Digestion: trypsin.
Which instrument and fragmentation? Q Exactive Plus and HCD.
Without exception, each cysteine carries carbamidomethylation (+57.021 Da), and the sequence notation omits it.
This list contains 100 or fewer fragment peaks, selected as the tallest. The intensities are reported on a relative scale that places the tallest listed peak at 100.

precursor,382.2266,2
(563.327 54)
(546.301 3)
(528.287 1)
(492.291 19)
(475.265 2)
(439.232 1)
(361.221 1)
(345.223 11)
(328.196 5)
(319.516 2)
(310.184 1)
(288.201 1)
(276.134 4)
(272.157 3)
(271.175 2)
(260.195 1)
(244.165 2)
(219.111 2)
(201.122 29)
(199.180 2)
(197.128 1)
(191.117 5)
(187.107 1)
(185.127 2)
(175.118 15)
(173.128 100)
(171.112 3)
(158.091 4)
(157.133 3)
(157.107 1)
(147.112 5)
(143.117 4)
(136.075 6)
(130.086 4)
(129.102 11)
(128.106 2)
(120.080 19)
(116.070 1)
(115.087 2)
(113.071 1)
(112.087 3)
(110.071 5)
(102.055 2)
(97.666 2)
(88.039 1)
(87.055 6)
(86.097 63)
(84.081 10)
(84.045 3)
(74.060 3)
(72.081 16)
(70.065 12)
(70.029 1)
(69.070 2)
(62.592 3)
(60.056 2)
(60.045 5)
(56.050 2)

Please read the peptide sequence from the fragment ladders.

The uncharged mass of the precursor at m/z 382.2266 (2+) is 762.439 Da.

Beginning at water plus a proton (19.018), read the y ions from the C-terminus:
y1 175.118: +156.100 = R
y2 288.201: +113.083 = L/I
y3 345.223: +57.022 = G
y4 492.291: +147.068 = F
y5 563.327: +71.036 = A
MH+ exceeds the last y ion by 200.12, corresponding to a gap (could be L/I + S, or T + V, in either order)

The b ions, taken from the N-terminus, build up from a proton (1.007):
b2 201.122: +200.115 = a gap (could be L/I + S, or T + V, in either order)
b3 272.157: +71.035 = A

Partial sequence: [gap 200.115]AFGLR. Leu and Ile weigh the same, so both are written L.

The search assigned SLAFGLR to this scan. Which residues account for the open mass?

The gap of 200.115 is SL, calculated 200.116.
The peptide's calculated mass is 762.439 Da.

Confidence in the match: 95%
Peaks accounted for:
a(1)	60.045
immonium L/I	86.097
immonium R-NH3	112.087
immonium F	120.080
int GL-CO	143.117
y(1)-H2O	157.107
int LA-CO	157.133
y(1)-NH3	158.091
int GL	171.112
a(2)	173.128
y(1)	175.118
int LA	185.127
int AF-CO	191.117
b(2)	201.122
int AF	219.111
a(3)	244.165
y(2)-NH3	271.175
b(3)	272.157
int AFG	276.134
y(2)	288.201
y(3)-NH3	328.196
y(3)	345.223
y(4)-NH3	475.265
y(4)	492.291
y(5)-NH3	546.301
y(5)	563.327